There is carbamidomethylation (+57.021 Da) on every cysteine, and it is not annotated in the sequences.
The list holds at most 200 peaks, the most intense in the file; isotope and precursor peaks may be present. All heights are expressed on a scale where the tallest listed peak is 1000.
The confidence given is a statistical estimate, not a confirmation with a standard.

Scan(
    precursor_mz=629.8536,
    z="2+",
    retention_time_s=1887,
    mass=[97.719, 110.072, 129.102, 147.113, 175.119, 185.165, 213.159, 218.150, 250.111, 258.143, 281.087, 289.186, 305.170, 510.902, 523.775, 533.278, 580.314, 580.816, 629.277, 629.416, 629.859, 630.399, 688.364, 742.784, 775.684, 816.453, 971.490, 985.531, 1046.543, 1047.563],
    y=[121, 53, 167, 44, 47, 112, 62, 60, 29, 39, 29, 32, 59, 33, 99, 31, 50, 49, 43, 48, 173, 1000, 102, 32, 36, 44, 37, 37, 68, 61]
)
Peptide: VLTEKGDVQAAK
Confidence: 0.99
PTMs: none; Precursor mass error: -0.2 ppm; Share of listed intensity explained: 33%; From protein: Isoform E of Protein suppressor of forked (su(f), P25991-4); Organism: Drosophila melanogaster; Measured neutral mass: 1257.693 Da; Order not fixed by the main ion series: T3-E4, G6-Q9
Labelled peaks: y1-H2O (129.102), y1 (147.113), a2 (185.165), b2 (213.159), y2 (218.150), int. EK (258.143), y3 (289.186), y10(2+) (523.775), y11(2+) (580.314), y11(2+) M+1 (580.816), y7 (688.364), y8 (816.453), y10 (1046.543)

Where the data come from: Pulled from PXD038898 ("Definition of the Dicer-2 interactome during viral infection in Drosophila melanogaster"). The sample material stems from Drosophila melanogaster. Experimental condition: material: whole adult flies; extract: anti-GFP immunoprecipitate. Digested with trypsin. Mass spectrometer: Q Exactive.